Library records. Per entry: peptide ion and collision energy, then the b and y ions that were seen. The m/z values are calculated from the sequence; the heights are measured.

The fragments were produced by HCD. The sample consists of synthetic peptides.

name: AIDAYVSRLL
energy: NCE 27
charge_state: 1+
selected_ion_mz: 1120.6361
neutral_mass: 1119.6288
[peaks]
m=821.488 i=100 y(7)
m=876.457 i=17 b(8)
m=989.541 i=11 b(9)
m=534.256 i=5 b(5)
m=633.324 i=5 b(6)
m=371.193 i=5 b(4)
m=401.287 i=3 y(3)
$$$$

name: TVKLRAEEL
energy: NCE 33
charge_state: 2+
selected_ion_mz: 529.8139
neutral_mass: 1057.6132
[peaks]
m=858.504 i=100 y(7)
m=730.409 i=44 y(6)
m=429.756 i=40 y(7)^2+
m=201.123 i=15 b(2)
m=617.325 i=13 y(5)
m=479.290 i=9 y(8)^2+
m=464.267 i=9 b(8)^2+
m=132.102 i=8 y(1)
m=798.483 i=7 b(7)
m=927.526 i=7 b(8)
m=399.745 i=4 b(7)^2+
m=957.573 i=3 y(8)
m=442.302 i=2 b(4)
m=669.441 i=1 b(6)
m=261.145 i=1 y(2)
m=329.218 i=1 b(3)
$$$$

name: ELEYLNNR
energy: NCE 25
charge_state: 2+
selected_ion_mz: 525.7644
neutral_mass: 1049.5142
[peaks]
m=679.352 i=100 y(5)
m=516.289 i=93 y(4)
m=808.395 i=87 y(6)
m=403.205 i=80 y(3)
m=243.134 i=29 b(2)
m=340.180 i=17 y(5)^2+
m=289.162 i=14 y(2)
m=372.177 i=12 b(3)
m=404.701 i=5 y(6)^2+
m=175.119 i=5 y(1)
m=258.648 i=3 y(4)^2+
m=461.243 i=3 y(7)^2+
m=535.240 i=1 b(4)
m=921.479 i=1 y(7)
$$$$

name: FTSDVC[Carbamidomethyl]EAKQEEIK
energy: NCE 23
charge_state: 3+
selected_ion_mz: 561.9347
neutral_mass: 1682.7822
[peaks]
m=718.340 i=100 y(12)^2+
m=768.864 i=32 y(13)^2+
m=249.123 i=28 b(2)
m=550.251 i=14 b(5)
m=674.824 i=6 y(11)^2+
m=617.311 i=6 y(10)^2+
m=260.197 i=4 y(2)
m=567.777 i=3 y(9)^2+
m=147.113 i=3 y(1)
m=712.804 i=2 b(12)^2+
m=423.240 i=2 y(7)^2+
m=646.341 i=1 y(5)
$$$$

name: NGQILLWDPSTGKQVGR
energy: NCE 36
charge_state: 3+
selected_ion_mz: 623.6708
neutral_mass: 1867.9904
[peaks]
m=929.516 i=100 y(9)
m=465.262 i=65 y(9)^2+
m=300.130 i=55 b(3)
m=175.119 i=25 y(1)
m=1044.543 i=20 y(10)
m=172.072 i=16 b(2)
m=522.775 i=14 y(10)^2+
m=832.464 i=13 y(8)
m=745.432 i=13 y(7)
m=644.384 i=13 y(6)
m=232.140 i=10 y(2)
m=413.214 i=10 b(4)
m=615.815 i=9 y(11)^2+
m=1230.623 i=5 y(11)
m=672.357 i=5 y(12)^2+
m=459.267 i=4 y(4)
m=416.735 i=3 y(8)^2+
m=294.185 i=3 y(5)^2+
m=373.219 i=3 y(7)^2+
m=331.209 i=3 y(3)
$$$$

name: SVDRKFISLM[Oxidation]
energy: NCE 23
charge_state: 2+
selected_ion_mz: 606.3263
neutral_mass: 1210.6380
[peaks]
m=166.053 i=100 y(1)
m=523.803 i=98 b(9)^2+
m=846.483 i=86 b(7)
m=366.169 i=56 y(3)
m=1046.599 i=54 b(9)
m=455.763 i=53 y(7)^2+
m=279.137 i=41 y(2)
m=933.515 i=28 b(8)
m=733.399 i=22 b(6)
m=586.331 i=19 b(5)
m=479.253 i=19 y(4)
m=467.261 i=12 b(8)^2+
m=187.108 i=12 b(2)
m=513.276 i=10 y(8)^2+
m=626.322 i=10 y(5)
m=1025.545 i=7 y(8)
m=458.236 i=7 b(4)
m=302.135 i=6 b(3)
m=754.417 i=5 y(6)
$$$$

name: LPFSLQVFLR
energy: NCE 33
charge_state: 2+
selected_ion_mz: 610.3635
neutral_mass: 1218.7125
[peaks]
m=553.821 i=100 y(9)^2+
m=862.515 i=85 y(7)
m=1009.583 i=73 y(8)
m=662.398 i=36 y(5)
m=211.144 i=27 b(2)
m=775.482 i=24 y(6)
m=534.340 i=19 y(4)
m=1106.636 i=16 y(9)
m=435.271 i=14 y(3)
m=175.119 i=10 y(1)
m=445.245 i=8 b(4)
m=358.213 i=6 b(3)
m=288.203 i=5 y(2)
m=505.295 i=3 y(8)^2+
m=558.329 i=2 b(5)
m=686.387 i=2 b(6)
m=388.245 i=1 y(6)^2+
m=932.524 i=1 b(8)
m=785.456 i=1 b(7)
m=331.703 i=1 y(5)^2+
m=431.761 i=1 y(7)^2+
$$$$

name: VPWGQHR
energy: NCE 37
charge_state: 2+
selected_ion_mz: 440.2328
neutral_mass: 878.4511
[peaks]
m=683.337 i=100 y(5)
m=497.258 i=84 y(4)
m=175.119 i=60 y(1)
m=390.699 i=32 y(6)^2+
m=440.229 i=22 b(4)
m=440.236 i=22 y(3)
m=780.390 i=18 y(6)
m=312.178 i=5 y(2)
m=383.208 i=4 b(3)
m=197.128 i=4 b(2)
$$$$

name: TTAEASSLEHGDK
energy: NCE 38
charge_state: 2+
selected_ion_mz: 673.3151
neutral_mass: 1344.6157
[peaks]
m=456.220 i=100 y(4)
m=872.411 i=88 y(8)
m=943.448 i=84 y(9)
m=1143.528 i=58 y(11)
m=203.103 i=53 b(2)
m=1072.491 i=41 y(10)
m=785.379 i=36 y(7)
m=319.161 i=28 y(3)
m=585.263 i=26 y(5)
m=698.347 i=17 y(6)
m=403.182 i=15 b(4)
m=472.228 i=12 y(9)^2+
m=147.113 i=7 y(1)
m=274.140 i=7 b(3)
$$$$

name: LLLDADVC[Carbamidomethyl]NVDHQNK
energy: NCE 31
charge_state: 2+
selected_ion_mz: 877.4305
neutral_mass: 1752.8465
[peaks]
m=227.175 i=100 b(2)
m=1014.442 i=53 y(8)
m=526.273 i=47 y(4)
m=1414.602 i=45 y(12)
m=764.346 i=39 y(13)^2+
m=1113.511 i=39 y(9)
m=1228.537 i=37 y(10)
m=1527.686 i=33 y(13)
m=1299.575 i=29 y(11)
m=641.300 i=29 y(5)
m=854.411 i=21 y(7)
m=650.291 i=17 y(11)^2+
m=261.156 i=14 y(2)
m=707.804 i=13 y(12)^2+
m=820.888 i=11 y(14)^2+
m=455.286 i=11 b(4)
m=740.369 i=10 y(6)
m=389.214 i=10 y(3)
m=340.259 i=10 b(3)
m=614.772 i=9 y(10)^2+
m=557.259 i=7 y(9)^2+
m=147.113 i=3 y(1)
m=507.725 i=3 y(8)^2+
$$$$

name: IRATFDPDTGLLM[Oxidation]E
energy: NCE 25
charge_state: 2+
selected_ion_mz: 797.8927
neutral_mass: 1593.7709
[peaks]
m=295.096 i=100 y(2)
m=1300.690 i=58 b(12)
m=704.373 i=57 b(6)
m=1187.605 i=52 b(11)
m=408.180 i=46 y(3)
m=724.366 i=33 b(13)^2+
m=594.306 i=29 b(11)^2+
m=650.848 i=24 b(12)^2+
m=891.413 i=22 y(8)
m=1074.521 i=20 b(10)
m=916.452 i=14 b(8)
m=1017.500 i=12 b(9)
m=537.764 i=10 b(10)^2+
m=589.346 i=10 b(5)
m=679.333 i=7 y(6)
m=578.285 i=6 y(5)
m=1006.440 i=4 y(9)
m=521.264 i=4 y(4)
m=270.192 i=3 b(2)
m=442.277 i=2 b(4)
m=341.230 i=2 b(3)
m=148.060 i=2 y(1)
m=801.425 i=2 b(7)
m=1325.593 i=2 y(12)
m=509.254 i=1 b(9)^2+
m=1153.508 i=1 y(10)
m=1447.725 i=1 b(13)
m=794.360 i=1 y(7)
$$$$

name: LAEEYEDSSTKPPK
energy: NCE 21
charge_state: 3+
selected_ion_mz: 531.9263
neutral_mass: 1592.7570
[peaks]
m=705.325 i=100 y(12)^2+
m=740.844 i=44 y(13)^2+
m=185.128 i=26 b(2)
m=640.804 i=17 y(11)^2+
m=576.283 i=14 y(10)^2+
m=627.280 i=9 b(11)^2+
m=372.716 i=6 y(7)^2+
m=314.171 i=4 b(3)
m=147.113 i=4 y(1)
$$$$

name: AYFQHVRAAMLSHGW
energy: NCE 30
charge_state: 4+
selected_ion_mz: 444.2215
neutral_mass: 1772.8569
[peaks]
m=632.822 i=100 y(11)^2+
m=205.097 i=79 y(1)
m=513.926 i=59 y(13)^3+
m=262.119 i=56 y(2)
m=696.851 i=45 y(12)^2+
m=568.281 i=40 y(14)^3+
m=486.210 i=33 y(4)
m=399.178 i=31 y(3)
m=688.351 i=30 b(12)^2+
m=564.293 i=30 y(10)^2+
m=522.772 i=27 b(9)^2+
m=459.236 i=25 b(12)^3+
m=422.217 i=21 y(11)^3+
m=599.294 i=20 y(5)
m=487.254 i=19 b(8)^2+
m=770.385 i=19 y(13)^2+
m=514.758 i=18 y(9)^2+
m=235.108 i=13 b(2)
m=730.334 i=11 y(6)
$$$$